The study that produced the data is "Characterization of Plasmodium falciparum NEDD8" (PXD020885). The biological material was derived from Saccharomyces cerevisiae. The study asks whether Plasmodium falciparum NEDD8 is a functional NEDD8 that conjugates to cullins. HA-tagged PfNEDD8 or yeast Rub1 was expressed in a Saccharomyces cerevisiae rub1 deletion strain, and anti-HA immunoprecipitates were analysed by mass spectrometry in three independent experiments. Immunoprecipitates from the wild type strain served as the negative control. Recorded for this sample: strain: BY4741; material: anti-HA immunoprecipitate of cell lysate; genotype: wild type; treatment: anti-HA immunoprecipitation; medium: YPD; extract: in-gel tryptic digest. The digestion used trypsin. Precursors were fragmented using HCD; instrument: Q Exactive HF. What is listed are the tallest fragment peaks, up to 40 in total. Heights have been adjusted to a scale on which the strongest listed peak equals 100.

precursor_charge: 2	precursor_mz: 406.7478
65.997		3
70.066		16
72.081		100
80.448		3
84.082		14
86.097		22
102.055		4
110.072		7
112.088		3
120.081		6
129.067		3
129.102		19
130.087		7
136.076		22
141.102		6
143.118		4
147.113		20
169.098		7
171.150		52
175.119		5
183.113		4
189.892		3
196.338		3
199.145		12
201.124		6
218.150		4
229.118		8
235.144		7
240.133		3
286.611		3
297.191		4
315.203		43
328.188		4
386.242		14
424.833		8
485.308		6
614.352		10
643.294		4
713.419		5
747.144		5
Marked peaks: [(70.066, "P immonium"), (72.081, "V immonium"), (84.082, "K-NH3 immonium"), (102.055, "E immonium"), (129.102, "y1-H2O"), (130.087, "y1-NH3"), (141.102, "AP-CO internal"), (147.113, "y1"), (169.098, "AP internal"), (171.150, "a2"), (199.145, "b2"), (201.124, "y2-NH3"), (218.150, "y2"), (229.118, "VE internal"), (240.133, "APA internal"), (297.191, "y3-H2O"), (315.203, "y3"), (328.188, "b3"), (386.242, "y4"), (485.308, "y5"), (614.352, "y6"), (713.419, "y7")]
Candidate: VVEVAPAK [99%]
Intensity explained: 76%; Cleavages seen: 7 of 7; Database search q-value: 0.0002